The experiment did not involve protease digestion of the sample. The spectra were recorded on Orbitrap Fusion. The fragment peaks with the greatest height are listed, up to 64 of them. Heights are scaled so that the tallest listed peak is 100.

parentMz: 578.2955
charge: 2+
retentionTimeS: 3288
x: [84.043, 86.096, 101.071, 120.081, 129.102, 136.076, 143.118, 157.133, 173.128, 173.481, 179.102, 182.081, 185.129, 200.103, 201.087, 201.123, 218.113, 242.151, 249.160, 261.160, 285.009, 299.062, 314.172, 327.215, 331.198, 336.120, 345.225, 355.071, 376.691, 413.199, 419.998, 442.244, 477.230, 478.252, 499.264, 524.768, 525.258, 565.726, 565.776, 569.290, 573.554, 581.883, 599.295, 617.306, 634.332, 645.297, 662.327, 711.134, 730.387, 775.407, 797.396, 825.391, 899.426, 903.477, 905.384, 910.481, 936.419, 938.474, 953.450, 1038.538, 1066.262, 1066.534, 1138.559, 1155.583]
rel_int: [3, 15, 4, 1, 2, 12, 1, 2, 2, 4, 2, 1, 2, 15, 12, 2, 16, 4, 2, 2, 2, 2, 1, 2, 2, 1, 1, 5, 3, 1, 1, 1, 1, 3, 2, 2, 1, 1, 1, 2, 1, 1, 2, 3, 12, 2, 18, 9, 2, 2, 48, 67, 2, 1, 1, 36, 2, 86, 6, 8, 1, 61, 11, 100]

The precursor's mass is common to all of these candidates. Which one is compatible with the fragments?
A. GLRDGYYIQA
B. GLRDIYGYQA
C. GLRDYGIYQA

Answer A: GLRDGYYIQA.

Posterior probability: 0.99
Interpreted peaks:
  84.043 immonium Q-NH3
  86.096 immonium L/I
  101.071 immonium Q
  136.076 immonium Y
  143.118 a2
  200.103 y2-H2O
  201.087 y2-NH3
  218.113 y2
  242.151 int. IQ
  314.172 y3-NH3
  327.215 b3
  331.198 y3
  336.120 int. DGY
  413.199 b7++
  442.244 b4
  499.264 b5
  524.768 b9-H2O++
  525.258 b9-NH3++
  569.290 parent-H2O++
  634.332 a6
  645.297 b6-NH3
  662.327 b6
  797.396 a7
  825.391 b7
  910.481 a8
  938.474 b8
  1038.538 a9
  1066.534 b9
  1155.583 parent